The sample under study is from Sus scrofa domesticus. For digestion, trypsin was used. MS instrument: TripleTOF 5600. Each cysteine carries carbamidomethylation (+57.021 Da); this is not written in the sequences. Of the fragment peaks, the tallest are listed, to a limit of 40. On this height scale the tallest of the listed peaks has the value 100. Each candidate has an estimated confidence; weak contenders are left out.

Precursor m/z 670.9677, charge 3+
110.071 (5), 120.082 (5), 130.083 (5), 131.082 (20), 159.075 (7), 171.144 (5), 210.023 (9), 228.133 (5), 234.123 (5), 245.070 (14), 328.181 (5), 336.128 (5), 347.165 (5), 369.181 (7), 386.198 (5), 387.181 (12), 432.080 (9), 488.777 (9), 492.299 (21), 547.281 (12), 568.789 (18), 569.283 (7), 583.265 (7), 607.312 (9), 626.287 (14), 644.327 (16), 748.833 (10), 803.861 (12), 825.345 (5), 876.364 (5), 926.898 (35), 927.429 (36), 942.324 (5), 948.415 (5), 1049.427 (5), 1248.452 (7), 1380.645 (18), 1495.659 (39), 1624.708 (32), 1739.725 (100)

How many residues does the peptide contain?
Its length is 18 residues.

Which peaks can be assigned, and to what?
492.299 y4; 607.312 y5; 488.777 y9++; 568.789 y10++; 626.287 y11++; 1380.645 y12; 1495.659 y13; 1624.708 y14; 1739.725 y15; 926.898 y16++; 159.075 b2; 387.181 b4; 1248.452 b12; 803.861 y14-H2O++; 369.181 b4-H2O; 131.082 a2; 120.082 imm(F)

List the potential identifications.
1) SALDEDEDCGGVRDFVAR, 0.99

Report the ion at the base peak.
At m/z 1739.725: y15, corresponding to the last 15 residues (DEDEDCGGVRDFVAR), charge 1+.

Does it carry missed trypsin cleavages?
1 left uncut: after R13.